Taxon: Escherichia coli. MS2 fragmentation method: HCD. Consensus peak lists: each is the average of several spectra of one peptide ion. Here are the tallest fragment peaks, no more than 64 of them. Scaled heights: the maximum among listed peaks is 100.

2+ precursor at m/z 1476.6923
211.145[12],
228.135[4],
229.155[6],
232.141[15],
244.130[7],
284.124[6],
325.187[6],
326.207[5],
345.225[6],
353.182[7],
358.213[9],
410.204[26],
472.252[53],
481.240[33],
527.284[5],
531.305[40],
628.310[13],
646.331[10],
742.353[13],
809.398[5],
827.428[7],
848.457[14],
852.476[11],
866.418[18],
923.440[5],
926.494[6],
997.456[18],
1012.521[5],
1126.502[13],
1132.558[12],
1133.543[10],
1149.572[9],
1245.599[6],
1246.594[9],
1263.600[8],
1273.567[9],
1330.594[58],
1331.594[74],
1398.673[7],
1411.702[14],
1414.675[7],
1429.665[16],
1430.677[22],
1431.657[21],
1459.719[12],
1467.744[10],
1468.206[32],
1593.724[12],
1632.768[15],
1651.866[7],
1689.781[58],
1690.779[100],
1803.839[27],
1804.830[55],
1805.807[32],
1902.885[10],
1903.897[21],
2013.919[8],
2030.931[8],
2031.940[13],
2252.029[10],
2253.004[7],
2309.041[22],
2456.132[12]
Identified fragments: y2 +GR 232.141 | y3 +L 345.225 | y4 +W 531.305 | y5 +D 646.331 | y6 +Y 809.398 | y7 +G 866.418 | y8 +M 997.456 | y9 +E 1126.502 | y10 +F 1273.567 | y11 +G 1330.594 | y12 +V 1429.665 | y14 +PY 1689.781 | y15 +N 1803.839 | y16 +V 1902.885 | y17 +Q 2030.931 | b12 1149.572 | y17-NH3 2013.919 | b4-NH3 353.182 | b5-NH3 410.204 | b6-NH3 481.240 | b7-NH3 628.310 | b9-NH3 742.353 | b12-NH3 1132.558 | b13-H2O 1245.599 | b13-NH3 1246.594 | int QV 228.135 | b12-NH3+i 1133.543 | y11+i 1331.594 | y12+i 1430.677 | y12+2i 1431.657 | y14+i 1690.779 | y15+i 1804.830 | y15+2i 1805.807 | y16+i 1903.897 | y17+i 2031.940
Top candidate: QLGAGAFGGYQVNPYVGFEMGYDWLGR (99%)
Formula: C137H190N34O38S | Bonds covered: 15 of 26 | Species: Escherichia coli | Order not shown by the fragments: Q1-Y10, P14-Y15, G26-R27